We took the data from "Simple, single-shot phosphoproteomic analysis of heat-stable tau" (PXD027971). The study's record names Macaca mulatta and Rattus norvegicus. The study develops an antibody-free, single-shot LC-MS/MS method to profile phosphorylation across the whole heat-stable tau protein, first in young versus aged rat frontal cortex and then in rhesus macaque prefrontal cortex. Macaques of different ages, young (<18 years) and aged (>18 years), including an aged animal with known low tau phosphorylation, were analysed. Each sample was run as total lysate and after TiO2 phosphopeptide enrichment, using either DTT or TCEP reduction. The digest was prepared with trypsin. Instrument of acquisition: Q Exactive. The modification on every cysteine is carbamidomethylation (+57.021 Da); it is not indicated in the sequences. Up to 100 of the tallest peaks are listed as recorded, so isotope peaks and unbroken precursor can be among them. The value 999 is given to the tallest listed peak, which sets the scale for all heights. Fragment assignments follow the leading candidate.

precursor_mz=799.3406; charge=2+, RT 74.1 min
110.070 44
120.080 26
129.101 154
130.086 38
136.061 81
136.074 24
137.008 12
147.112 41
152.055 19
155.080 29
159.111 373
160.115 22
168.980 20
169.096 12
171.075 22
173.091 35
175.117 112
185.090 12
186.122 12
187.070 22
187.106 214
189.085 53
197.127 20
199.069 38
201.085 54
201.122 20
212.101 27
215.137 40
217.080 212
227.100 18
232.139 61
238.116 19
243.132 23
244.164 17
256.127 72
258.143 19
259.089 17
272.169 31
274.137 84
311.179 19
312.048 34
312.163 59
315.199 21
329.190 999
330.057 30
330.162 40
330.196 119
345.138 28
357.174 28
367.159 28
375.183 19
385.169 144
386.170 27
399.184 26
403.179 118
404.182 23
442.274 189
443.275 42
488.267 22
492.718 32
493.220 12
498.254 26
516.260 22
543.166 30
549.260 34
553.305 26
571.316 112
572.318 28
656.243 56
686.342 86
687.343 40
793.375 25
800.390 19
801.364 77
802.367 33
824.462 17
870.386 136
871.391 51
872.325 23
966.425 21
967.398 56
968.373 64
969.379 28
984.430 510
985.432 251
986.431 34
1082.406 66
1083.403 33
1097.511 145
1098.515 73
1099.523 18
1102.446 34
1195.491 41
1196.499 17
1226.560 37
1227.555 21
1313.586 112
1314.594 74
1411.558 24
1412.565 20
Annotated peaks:
329.190,y3
984.430,y9-H3PO4
159.111,a2
985.432,y9-H3PO4 isotope
187.106,b2
217.080,internal SE
442.274,y4
1097.511,y10-H3PO4
385.169,b4-H2O
870.386,y8-H3PO4
330.196,y3 isotope
403.179,b4
571.316,y5
1313.586,y12-H3PO4
175.117,y1
686.342,y6
274.137,b3
801.364,y7
1314.594,y12-H3PO4 isotope
1098.515,y10-H3PO4 isotope
256.127,b3-H2O
1082.406,y9
968.373,y8
232.139,y2
312.163,y3-NH3
189.085,internal SE-CO
871.391,y8-H3PO4 isotope
443.275,y4 isotope
1195.491,y10
215.137,internal EI-CO
687.343,y6 isotope
330.162,internal SEI
199.069,internal SE-H2O
1226.560,y11-H3PO4
549.260,y10-H3PO4++
986.431,y9-H3PO4 2nd isotope
1083.403,y9 isotope
802.367,y7 isotope
492.718,y9-H3PO4++
155.080,internal PG
969.379,y8 isotope
572.318,y5 isotope
357.174,internal EIN
386.170,b4-H2O isotope
498.254,b5-H2O
553.305,y5-H2O
1411.558,y12
243.132,internal EI
404.182,b4 isotope
516.260,b5
160.115,a2 isotope
488.267,a5
1227.555,y11-H3PO4 isotope
1412.565,y12 isotope
375.183,a4
311.179,y3-H2O
1099.523,y10-H3PO4 2nd isotope
1196.499,y10 isotope
169.096,b2-H2O
493.220,y9-H3PO4++ isotope
Top hit: SVSEINS(+79.97)DDELPGR
Confidence: 99%
Modified residues: phosphorylation on S7
Elemental formula: C61H101N18O30P
Theoretical neutral mass: 1596.6669 Da
Precursor mass error: -0.1 ppm
Matched intensity: 81%
Bonds covered: 12 of 13
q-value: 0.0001
Protein: TATA element modulatory factor 1 (Tmf1, A0A0G2JZ48)
Residues: 332-345
Observed mass: 1596.667 Da
Order not fixed by the main ion series: S1-V2